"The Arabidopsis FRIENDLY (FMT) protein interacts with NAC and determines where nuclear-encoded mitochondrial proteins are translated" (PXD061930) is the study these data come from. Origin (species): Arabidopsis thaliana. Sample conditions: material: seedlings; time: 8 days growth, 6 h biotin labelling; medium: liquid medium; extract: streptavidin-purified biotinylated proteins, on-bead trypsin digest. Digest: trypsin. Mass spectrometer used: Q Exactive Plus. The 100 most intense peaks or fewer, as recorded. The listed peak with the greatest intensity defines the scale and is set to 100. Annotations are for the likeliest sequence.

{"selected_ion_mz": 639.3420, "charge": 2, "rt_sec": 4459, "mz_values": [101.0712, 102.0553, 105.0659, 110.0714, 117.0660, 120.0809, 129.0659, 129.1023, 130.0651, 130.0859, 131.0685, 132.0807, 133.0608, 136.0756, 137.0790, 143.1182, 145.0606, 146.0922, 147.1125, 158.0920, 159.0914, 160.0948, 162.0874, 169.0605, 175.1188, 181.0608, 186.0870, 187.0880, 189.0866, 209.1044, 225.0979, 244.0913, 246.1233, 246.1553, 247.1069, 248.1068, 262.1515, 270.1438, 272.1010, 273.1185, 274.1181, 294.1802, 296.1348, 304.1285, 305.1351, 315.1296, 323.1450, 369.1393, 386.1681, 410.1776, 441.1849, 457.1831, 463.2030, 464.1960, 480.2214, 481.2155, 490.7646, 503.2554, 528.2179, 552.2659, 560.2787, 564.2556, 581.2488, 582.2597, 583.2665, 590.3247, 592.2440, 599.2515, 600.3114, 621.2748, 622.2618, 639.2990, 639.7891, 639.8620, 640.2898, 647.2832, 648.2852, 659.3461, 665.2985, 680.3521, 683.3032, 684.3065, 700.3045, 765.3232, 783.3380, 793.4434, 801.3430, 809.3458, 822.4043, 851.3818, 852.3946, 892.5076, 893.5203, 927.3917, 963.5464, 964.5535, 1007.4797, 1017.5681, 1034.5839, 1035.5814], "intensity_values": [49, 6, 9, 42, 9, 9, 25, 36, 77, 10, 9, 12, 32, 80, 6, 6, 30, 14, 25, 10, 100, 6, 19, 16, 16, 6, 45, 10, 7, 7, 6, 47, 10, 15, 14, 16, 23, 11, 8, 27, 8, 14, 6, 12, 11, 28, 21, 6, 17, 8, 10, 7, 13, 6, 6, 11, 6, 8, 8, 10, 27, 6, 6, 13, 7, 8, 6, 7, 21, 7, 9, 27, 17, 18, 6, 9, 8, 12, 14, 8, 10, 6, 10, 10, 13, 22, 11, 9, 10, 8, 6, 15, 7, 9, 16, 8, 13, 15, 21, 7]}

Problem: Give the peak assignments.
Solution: 147.1125 is y1; 294.1802 is y2; 552.2659 is y4; 680.3521 is y5; 793.4434 is y6; 892.5076 is y7; 963.5464 is y8; 1034.5839 is y9; 244.0913 is b2; 315.1296 is b3; 386.1681 is b4; 129.1023 is y1-H2O; 130.0859 is y1-NH3; 1017.5681 is y9-NH3; 369.1393 is b4-NH3; 101.0712 is imm Q; 102.0553 is imm E; 120.0809 is imm F; 964.5535 is y8 isotope; 1035.5814 is y9 isotope

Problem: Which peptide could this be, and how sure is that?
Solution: DQAAVLKEEFK
Conf.: almost certain
Could also be: none in contention

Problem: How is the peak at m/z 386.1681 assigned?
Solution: It is b4 at m/z 386.1681: the first 4 residues (DQAA), charge 1+.

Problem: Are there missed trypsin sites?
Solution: Total missed: 1 (after K7).

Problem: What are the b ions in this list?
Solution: b2, b3 and b4.

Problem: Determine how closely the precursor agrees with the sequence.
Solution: Error +2.4 ppm vs. calculated m/z 639.3404.